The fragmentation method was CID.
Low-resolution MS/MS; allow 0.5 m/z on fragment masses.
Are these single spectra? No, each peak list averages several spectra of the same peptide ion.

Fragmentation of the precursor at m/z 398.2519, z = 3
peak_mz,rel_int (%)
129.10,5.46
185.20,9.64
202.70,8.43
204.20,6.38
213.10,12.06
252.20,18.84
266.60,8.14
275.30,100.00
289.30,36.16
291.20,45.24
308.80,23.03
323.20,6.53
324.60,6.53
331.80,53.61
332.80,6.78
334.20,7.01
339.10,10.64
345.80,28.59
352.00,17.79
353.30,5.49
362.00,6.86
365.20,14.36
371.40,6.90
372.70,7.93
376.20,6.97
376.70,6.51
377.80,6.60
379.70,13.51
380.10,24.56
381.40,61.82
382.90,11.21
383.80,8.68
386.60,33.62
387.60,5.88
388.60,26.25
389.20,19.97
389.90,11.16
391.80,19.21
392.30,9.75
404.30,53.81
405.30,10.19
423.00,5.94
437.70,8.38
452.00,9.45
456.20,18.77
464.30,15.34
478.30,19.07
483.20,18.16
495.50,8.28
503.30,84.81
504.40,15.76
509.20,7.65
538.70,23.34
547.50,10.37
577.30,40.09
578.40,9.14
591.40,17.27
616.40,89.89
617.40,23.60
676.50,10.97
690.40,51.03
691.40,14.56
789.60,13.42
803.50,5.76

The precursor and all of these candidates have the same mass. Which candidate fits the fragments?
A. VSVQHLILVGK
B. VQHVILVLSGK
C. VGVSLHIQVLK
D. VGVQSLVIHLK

Pick B, VQHVILVLSGK.

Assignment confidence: almost certain, 99%
Fragment ions:
129.10,y1-H2O
202.70,y4(2+)
204.20,y2
252.20,y5(2+)
289.30,b5(2+)
291.20,y3
308.80,y6(2+)
345.80,b6(2+)
365.20,b3 or y7(2+)
392.30,parent-H2O(3+)
404.30,y4
405.30,y4 isotope
452.00,b8(2+)
464.30,b4
483.20,y9(2+)
495.50,b9(2+)
503.30,y5
504.40,y5 isotope
547.50,y10(2+)
577.30,b5
578.40,b5 isotope
616.40,y6
617.40,y6 isotope
690.40,b6
691.40,b6 isotope
789.60,b7